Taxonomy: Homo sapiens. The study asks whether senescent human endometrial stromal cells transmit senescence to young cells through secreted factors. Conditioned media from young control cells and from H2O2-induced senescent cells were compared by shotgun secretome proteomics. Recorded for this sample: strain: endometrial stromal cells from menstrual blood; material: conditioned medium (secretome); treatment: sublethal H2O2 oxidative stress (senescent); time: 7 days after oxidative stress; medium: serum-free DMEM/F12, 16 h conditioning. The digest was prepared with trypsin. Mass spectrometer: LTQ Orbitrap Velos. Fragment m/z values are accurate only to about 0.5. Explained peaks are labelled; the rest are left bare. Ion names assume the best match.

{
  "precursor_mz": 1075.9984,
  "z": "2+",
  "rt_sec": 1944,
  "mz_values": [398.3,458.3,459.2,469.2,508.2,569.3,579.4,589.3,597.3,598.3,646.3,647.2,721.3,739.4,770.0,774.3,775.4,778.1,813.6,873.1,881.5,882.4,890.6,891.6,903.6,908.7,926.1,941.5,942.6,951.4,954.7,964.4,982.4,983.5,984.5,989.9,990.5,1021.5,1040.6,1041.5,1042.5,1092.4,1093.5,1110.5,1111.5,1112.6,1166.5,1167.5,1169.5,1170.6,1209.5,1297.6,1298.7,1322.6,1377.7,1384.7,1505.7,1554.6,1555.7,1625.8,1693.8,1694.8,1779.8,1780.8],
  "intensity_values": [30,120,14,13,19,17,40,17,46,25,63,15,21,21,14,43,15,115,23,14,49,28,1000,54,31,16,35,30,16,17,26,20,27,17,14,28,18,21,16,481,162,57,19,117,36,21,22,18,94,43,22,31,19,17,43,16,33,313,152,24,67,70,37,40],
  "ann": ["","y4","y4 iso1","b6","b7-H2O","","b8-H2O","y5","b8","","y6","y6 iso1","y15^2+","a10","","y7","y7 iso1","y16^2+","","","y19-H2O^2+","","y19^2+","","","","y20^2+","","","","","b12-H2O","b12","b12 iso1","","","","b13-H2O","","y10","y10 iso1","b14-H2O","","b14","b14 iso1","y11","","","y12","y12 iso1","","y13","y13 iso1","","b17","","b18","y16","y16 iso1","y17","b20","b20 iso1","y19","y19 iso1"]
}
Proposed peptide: GDAGAPGAP(+15.99)GSQGAPGLQGMPGER - highly likely, 90%
Mass error: +0.5 ppm; Intensity explained: 87%; Protein match: Collagen alpha-1(I) chain (COL1A1, P02452); Species: Homo sapiens